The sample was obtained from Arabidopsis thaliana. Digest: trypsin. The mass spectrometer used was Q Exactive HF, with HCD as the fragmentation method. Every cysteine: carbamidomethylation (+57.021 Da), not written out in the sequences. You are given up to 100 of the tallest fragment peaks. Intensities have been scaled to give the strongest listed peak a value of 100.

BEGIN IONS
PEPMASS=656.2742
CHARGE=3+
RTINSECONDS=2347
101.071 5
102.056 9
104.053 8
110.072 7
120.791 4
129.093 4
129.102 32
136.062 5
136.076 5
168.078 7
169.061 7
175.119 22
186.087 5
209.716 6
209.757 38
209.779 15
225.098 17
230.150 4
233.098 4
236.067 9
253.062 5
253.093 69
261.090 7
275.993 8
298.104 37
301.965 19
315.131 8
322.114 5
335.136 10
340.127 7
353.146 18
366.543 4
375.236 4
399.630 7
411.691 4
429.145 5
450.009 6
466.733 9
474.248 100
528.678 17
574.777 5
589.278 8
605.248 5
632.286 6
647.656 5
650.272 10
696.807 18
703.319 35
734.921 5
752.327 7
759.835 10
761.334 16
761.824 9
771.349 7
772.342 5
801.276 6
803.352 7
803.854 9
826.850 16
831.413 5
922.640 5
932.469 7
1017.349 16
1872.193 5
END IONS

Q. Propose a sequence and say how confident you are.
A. QGEMEEDTDTKNDPMAR
Reliability: firm, 99%
Lower-ranked matches: none found

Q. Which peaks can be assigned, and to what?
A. 101.071 [a1], 102.056 [Imm-E], 104.053 [Imm-M], 168.078 [b2-H2O], 169.061 [b2-NH3], 175.119 [y1], 186.087 [b2], 230.150 [TK internal], 233.098 [EM-CO internal], 261.090 [EM internal], 298.104 [b3-NH3], 315.131 [b3], 429.145 [b4-NH3], 466.733 [y8^2+], 474.248 [y4], 574.777 [y10^2+], 589.278 [y5], 632.286 [y11^2+], 650.272 [prec-H2O^3+], 696.807 [y12^2+], 703.319 [y6], 752.327 [y13-H2O^2+], 761.334 [y13^2+], 801.276 [b7-H2O], 826.850 [y14^2+], 831.413 [y7], 932.469 [y8], 1017.349 [b9-H2O]

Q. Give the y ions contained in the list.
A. y1, y4, y5, y6, y7, y8, y10, y11, y12, y13 and y14.

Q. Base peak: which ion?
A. m/z: 474.248 | Ion: y4 | Description: the last 4 residues (PMAR), charge 1+